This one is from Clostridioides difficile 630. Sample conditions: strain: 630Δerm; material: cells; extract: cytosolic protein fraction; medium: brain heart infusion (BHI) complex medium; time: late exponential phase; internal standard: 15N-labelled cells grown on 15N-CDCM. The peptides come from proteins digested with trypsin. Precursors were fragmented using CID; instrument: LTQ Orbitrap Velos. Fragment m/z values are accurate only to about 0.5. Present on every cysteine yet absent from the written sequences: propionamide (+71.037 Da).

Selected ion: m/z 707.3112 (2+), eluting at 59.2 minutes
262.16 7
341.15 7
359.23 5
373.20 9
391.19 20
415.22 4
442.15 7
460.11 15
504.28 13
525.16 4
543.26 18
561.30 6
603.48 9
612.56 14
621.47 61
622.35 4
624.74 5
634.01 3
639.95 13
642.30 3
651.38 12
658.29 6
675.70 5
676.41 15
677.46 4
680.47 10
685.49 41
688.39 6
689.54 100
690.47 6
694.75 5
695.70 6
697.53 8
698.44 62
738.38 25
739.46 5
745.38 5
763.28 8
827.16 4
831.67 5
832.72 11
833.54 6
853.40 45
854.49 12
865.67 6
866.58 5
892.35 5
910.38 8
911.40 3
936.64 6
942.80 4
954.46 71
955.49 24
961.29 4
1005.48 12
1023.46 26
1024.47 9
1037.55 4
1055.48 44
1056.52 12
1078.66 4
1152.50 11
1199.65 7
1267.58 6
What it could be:
#1 GDWTTDSFIEDK - secure
PTMs: none; Molecular formula: C62H88N14O24; Backbone bonds with an ion: 10 of 11; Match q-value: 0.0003; Source protein: GMP synthase [glutamine-hydrolyzing] (guaA, Q18CT8); Protein's organism: Clostridioides difficile; Precursor neutral mass: 1412.608 Da; Residues the ladder does not order: G1-D2
Peak identities: 262.16 -> y(2) | 341.15 -> b(3)-H2O | 359.23 -> b(3) | 373.20 -> y(3)-H2O | 391.19 -> y(3) | 442.15 -> b(4)-H2O | 460.11 -> b(4) | 504.28 -> y(4) | 543.26 -> b(5)-H2O | 561.30 -> b(5) | 621.47 -> y(10)++ | 651.38 -> y(5) | 658.29 -> b(6)-H2O | 676.41 -> b(6) | 677.46 -> b(6) 13C | 698.44 -> p-H2O++ | 738.38 -> y(6) | 739.46 -> y(6) 13C | 745.38 -> b(7)-H2O | 763.28 -> b(7) | 853.40 -> y(7) | 854.49 -> y(7) 13C | 892.35 -> b(8)-H2O | 910.38 -> b(8) | 911.40 -> b(8) 13C | 954.46 -> y(8) | 955.49 -> y(8) 13C | 1005.48 -> b(9)-H2O | 1023.46 -> b(9) | 1024.47 -> b(9) 13C | 1037.55 -> y(9)-H2O | 1055.48 -> y(9) | 1056.52 -> y(9) 13C | 1152.50 -> b(10) | 1267.58 -> b(11)